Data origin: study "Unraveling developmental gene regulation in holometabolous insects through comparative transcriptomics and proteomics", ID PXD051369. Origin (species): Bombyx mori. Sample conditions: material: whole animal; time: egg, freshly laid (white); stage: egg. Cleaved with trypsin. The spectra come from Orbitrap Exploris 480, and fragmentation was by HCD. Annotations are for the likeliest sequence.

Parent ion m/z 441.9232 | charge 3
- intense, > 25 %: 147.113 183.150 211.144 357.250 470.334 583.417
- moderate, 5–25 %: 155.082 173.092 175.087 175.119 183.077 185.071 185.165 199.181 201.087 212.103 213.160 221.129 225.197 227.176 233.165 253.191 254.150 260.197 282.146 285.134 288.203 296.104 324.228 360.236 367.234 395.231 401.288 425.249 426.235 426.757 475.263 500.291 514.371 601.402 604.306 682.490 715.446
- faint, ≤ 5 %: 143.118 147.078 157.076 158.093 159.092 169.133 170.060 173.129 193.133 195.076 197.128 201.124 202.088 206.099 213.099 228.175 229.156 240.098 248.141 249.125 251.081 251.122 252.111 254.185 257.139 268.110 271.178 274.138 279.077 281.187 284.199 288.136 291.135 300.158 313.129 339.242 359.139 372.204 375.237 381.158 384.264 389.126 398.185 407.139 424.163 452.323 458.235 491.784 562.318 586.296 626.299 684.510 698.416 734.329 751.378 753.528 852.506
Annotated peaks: y1 +R 175.119, y2 +L 288.203, y3 +I 401.288, y4 +L 514.371, y5 +S 601.402, y6 +N 715.446, y7 +H 852.506, y7(2+) 426.757, y8(2+) +F 500.291, b2 +NP 212.103, y1-NH3 158.093, y2-NH3 271.178, y3-NH3 384.264, y6-NH3 698.416, b2-NH3 195.076
Peptide call: NPLFHNSLILR [0.90]
Chemical formula: C61H98N18O15; Monoisotopic mass: 1322.7459 Da; Intensity explained: 12%; Bonds covered: 9 of 10; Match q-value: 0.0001; Precursor neutral mass: 1322.748 Da; Residues whose order the peaks leave open: N1-P2
Likely co-fragmented peptide: EAVILPIK, charge 2, m/z 441.79; its peaks: y1 147.113, b2 201.087, y2 260.197, b3 300.158, y3 357.250, y4 470.334, y5 583.417, y6 682.490, y7 753.528